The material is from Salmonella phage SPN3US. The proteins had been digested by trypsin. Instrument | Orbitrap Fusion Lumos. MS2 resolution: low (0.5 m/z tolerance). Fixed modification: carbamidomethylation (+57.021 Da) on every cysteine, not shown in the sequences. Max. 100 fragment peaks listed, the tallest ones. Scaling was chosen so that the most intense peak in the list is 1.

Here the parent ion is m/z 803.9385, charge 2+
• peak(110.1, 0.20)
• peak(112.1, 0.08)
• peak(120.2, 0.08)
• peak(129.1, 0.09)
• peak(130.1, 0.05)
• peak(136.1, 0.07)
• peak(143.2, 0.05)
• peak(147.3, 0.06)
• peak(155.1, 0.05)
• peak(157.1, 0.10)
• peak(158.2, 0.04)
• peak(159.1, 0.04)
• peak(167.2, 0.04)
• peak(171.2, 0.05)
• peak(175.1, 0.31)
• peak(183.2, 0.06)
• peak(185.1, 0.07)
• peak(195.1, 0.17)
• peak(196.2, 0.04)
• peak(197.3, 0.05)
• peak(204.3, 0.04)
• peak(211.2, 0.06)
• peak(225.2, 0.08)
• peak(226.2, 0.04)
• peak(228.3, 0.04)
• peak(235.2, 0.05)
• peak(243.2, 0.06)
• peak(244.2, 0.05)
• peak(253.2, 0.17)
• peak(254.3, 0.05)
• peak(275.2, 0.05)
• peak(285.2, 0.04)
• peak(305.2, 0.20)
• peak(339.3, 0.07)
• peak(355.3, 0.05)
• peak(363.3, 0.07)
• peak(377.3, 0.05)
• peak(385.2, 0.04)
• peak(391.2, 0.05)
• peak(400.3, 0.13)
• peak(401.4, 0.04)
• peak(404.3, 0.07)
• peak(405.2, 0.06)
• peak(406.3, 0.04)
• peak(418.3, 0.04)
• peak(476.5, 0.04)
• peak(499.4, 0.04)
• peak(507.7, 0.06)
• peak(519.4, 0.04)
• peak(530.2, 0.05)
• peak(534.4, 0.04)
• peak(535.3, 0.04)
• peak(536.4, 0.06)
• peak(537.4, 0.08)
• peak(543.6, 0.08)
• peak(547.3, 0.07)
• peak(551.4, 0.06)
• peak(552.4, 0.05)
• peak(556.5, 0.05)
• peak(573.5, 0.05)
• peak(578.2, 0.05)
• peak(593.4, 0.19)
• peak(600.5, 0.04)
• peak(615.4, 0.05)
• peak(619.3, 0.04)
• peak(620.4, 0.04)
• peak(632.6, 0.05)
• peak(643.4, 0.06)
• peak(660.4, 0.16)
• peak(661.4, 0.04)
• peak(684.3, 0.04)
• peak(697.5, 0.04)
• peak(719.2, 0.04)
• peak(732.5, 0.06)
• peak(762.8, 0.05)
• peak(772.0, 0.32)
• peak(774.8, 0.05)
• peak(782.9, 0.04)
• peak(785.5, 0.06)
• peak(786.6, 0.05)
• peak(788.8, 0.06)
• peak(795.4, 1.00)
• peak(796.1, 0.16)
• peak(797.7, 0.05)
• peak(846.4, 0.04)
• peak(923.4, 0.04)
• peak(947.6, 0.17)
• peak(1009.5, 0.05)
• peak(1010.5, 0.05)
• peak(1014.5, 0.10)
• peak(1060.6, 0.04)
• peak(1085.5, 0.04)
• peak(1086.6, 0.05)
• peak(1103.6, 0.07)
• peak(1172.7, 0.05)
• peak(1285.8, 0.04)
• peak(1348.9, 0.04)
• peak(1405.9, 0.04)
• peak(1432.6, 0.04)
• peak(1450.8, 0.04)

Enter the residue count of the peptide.
Length: 14 residues.

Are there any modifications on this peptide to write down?
No modifications to list.

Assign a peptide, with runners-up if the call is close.
RGIGYLPQEASIFR (99%)

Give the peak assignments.
120.2,imm(F)
129.1,a1
136.1,imm(Y)
157.1,y1-H2O
175.1,y1
305.2,y2-NH3
418.3,y3-NH3
519.4,a5
530.2,b5-NH3
543.6,b10 2+
547.3,b5
593.4,y5
643.4,b6-NH3
660.4,b6
661.4,b6 iso1
697.5,y12 2+
947.6,y8
1014.5,b9
1060.6,y9
1085.5,b10
1172.7,b11
1285.8,b12
1450.8,y13

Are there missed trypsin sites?
No cut occurred after R1, so the count is 1.

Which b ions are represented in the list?
b5, b6, b9, b10, b11 and b12.

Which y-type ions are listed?
y1, y5, y8, y9, y12 and y13.